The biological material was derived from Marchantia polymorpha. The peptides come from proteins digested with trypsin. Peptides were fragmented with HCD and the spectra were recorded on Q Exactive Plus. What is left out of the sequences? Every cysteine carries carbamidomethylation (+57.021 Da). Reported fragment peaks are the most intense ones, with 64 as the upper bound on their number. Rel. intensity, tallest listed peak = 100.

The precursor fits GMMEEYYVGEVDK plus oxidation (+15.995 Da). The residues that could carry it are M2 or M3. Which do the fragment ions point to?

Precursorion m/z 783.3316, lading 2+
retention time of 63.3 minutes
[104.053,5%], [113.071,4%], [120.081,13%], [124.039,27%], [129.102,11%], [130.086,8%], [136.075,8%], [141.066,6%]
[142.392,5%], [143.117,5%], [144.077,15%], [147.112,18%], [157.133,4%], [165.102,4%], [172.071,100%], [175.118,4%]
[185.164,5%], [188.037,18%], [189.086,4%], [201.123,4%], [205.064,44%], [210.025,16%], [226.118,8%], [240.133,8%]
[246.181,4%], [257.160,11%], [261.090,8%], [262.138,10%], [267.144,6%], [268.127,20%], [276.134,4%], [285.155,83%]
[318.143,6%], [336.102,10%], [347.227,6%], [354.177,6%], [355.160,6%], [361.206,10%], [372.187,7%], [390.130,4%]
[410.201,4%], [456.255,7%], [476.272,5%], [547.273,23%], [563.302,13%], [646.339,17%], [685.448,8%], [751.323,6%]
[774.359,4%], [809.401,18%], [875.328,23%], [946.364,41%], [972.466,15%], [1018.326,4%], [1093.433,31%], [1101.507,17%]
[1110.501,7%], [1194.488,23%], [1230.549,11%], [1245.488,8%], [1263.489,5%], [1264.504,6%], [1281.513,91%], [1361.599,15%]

The position is M2, as in GM[+15.9949]MEEYYVGEVDK. Ion(s) b2 at 205.064 and y11 at 1361.599: match for M2, no match for M3.

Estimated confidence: confident
Peak identities:
Imm-M: 104.053
y1-18: 129.102
y1-17: 130.086
Imm-Y: 136.075
b2-64: 141.066
y1: 147.112
b2: 205.064
y2: 262.138
b3: 336.102
y3: 361.206
int MEE: 390.130
y5: 547.273
y6: 646.339
parent-64^2: 751.323
y7: 809.401
y8: 972.466
y9: 1101.507
y10: 1230.549
y11: 1361.599